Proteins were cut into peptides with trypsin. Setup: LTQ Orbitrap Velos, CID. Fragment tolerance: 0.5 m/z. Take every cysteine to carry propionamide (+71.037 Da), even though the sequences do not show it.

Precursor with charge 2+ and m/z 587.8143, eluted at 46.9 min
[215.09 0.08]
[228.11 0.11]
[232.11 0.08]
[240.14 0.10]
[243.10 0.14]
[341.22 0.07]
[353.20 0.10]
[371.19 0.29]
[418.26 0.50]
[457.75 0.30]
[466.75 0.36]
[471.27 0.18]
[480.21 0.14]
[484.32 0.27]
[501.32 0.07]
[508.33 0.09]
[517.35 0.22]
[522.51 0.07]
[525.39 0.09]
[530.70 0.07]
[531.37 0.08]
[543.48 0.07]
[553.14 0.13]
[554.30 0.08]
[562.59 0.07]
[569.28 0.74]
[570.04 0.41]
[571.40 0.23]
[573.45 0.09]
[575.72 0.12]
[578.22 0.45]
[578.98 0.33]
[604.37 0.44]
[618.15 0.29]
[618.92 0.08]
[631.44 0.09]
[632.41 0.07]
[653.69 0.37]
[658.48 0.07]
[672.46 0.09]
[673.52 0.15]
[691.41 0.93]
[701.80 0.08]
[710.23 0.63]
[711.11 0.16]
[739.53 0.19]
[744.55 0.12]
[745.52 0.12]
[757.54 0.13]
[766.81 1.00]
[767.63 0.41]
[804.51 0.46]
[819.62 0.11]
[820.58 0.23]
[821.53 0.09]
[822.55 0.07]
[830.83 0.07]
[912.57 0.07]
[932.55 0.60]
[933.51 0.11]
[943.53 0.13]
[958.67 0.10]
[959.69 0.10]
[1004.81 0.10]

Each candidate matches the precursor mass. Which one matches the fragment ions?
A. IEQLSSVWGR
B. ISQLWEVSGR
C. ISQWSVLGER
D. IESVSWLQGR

A, i.e. IEQLSSVWGR. Series b and y, matched ions: 16 for A, 5 for B, 3 for C and 6 for D.

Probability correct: 0.99
Explained peaks: y2 232.11; b2 243.10; b3-H2O 353.20; b3 371.19; y3 418.26; y8++ 466.75; b4 484.32; y4 517.35; y9-H2O++ 522.51; y9++ 531.37; a5 543.48; b5 571.40; y5 604.37; b6 658.48; y6 691.41; b7-H2O 739.53; b7 757.54; y7 804.51; y8 932.55; y8 M+1 933.51; b8 943.53